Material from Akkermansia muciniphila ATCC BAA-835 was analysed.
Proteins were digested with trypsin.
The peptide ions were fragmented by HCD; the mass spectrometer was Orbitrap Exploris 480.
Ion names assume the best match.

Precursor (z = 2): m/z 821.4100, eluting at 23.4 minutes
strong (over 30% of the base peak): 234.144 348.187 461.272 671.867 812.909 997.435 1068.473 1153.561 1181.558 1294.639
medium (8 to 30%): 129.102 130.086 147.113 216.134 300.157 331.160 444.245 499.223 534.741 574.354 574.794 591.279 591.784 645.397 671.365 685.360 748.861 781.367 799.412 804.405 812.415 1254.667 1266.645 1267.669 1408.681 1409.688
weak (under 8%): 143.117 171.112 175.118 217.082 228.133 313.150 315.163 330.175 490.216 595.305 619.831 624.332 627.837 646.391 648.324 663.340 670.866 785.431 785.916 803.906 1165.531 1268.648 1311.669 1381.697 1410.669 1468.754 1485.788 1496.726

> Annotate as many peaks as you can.
y1: 147.11
y2: 234.14
y3: 348.19
y4: 461.27
y5: 574.35
y6: 645.40
b6: 781.37
b8: 997.44
b8++: 499.22
b9: 1068.47
b9++: 534.74
b10: 1181.56
b10++: 591.28
b11: 1294.64
b12: 1408.68
y1-H2O: 129.10
y1-NH3: 130.09
y2-H2O: 216.13
y3-H2O: 330.18
y3-NH3: 331.16
y4-NH3: 444.25
b8-H2O++: 490.22
a10: 1153.56
a11: 1266.65
p-H2O++: 812.42
p-NH3++: 812.91
internal TD: 217.08
internal IN: 228.13
internal DAI: 300.16
internal INS: 315.16
b10++ 13C: 591.78
b12 13C: 1409.69

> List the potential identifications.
{"RQYFGETDAIINSK": "good"}

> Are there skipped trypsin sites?
Yes; the enzyme missed 1, after R1.

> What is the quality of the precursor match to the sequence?
Theory gives m/z 821.4152; the error is then -6.3 ppm.